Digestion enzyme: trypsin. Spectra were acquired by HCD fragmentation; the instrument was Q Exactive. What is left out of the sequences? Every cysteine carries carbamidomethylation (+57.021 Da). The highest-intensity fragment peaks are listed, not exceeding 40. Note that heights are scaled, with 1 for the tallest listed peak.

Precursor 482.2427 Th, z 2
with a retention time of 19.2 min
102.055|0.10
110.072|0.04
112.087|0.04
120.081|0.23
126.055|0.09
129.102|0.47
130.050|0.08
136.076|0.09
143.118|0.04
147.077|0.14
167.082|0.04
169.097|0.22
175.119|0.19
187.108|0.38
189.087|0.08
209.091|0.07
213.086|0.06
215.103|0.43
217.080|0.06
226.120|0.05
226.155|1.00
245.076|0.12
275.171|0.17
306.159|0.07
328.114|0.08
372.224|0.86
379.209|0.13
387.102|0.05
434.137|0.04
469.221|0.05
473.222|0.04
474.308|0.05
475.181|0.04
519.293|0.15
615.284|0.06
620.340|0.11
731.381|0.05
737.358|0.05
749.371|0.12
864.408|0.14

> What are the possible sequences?
VDETFPKQ
Match confidence: 99%
Runners-up: none

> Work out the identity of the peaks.
226.155 (int PK), 372.224 (y3), 215.103 (b2), 187.108 (a2), 120.081 (Imm-F), 275.171 (y2), 519.293 (y4), 147.077 (y1), 864.408 (y7), 245.076 (int DE), 620.340 (y5), 102.055 (Imm-E), 130.050 (y1-NH3), 217.080 (int DE-CO)

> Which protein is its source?
Apolipoprotein C-I (APOC1, B5XE16), residues 80 to 87 (not unique: other genes encoding it, 1).

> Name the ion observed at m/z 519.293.
The peak at m/z 519.293 is y4: the last 4 residues (FPKQ), charge 1+.

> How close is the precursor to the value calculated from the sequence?
Computed m/z 482.2427, giving -0.1 ppm error.